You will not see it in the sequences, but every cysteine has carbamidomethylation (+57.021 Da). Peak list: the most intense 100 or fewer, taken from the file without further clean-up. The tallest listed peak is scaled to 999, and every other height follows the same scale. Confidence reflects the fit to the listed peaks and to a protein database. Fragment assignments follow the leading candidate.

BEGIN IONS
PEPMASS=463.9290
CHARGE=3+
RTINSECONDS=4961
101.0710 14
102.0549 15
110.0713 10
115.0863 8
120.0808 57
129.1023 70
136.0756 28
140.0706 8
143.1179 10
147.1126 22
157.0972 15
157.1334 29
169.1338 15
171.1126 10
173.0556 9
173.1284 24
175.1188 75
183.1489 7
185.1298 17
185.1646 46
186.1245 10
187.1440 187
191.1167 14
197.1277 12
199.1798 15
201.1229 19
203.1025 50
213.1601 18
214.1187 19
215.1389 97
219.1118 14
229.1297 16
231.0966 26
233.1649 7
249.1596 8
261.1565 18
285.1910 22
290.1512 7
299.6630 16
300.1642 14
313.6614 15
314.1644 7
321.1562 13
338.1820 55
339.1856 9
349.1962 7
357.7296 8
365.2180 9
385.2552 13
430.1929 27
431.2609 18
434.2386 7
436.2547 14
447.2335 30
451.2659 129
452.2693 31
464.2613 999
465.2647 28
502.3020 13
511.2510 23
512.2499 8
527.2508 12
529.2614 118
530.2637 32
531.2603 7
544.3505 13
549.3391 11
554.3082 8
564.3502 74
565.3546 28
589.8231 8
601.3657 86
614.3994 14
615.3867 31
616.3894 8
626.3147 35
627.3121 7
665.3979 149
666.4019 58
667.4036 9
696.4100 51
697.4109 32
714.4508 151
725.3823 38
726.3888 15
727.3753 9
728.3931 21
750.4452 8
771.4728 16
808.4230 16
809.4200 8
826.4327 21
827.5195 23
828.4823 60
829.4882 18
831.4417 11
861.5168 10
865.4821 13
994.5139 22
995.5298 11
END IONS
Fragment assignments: 175.1188 y_1; 338.1820 y_2; 451.2659 y_3; 564.3502 y_4; 665.3979 y_5; 861.5168 y_7; 431.2609 y_7++; 173.0556 b_2; 430.1929 b_4; 529.2614 b_5; 626.3147 b_6; 313.6614 b_6++; 725.3823 b_7; 826.4327 b_8; 321.1562 y_2-NH3; 434.2386 y_3-NH3; 511.2510 b_5-H2O; 808.4230 b_8-H2O; 102.0549 E immonium; 136.0756 Y immonium; 314.1644 b_6++ isotope; 339.1856 y_2 isotope; 452.2693 y_3 isotope; 512.2499 b_5-H2O isotope; 530.2637 b_5 isotope; 565.3546 y_4 isotope; 627.3121 b_6 isotope; 666.4019 y_5 isotope; 667.4036 y_5 2nd isotope; 726.3888 b_7 isotope; 809.4200 b_8-H2O isotope
Possible peptides: {"DGEKVPVTLLYR": 0.99}
Elemental formula: C63H104N16O19; Calculated monoisotopic mass: 1388.7664 Da; Share of listed intensity explained: 29%; Backbone bonds with an ion: 9 of 11; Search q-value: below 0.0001; Neutral mass: 1388.765 Da
Further peaks fit a co-eluting peptide: TEFLAFAK, 2+, precursor 463.75. Ions: 147.1126 y_1; 231.0966 b_2; 365.2180 y_3; 436.2547 y_4; 549.3391 y_5; 696.4100 y_6

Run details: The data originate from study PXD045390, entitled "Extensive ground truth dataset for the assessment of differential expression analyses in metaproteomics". Peptides were generated by digestion with trypsin. Setup: Orbitrap Exploris 480, HCD.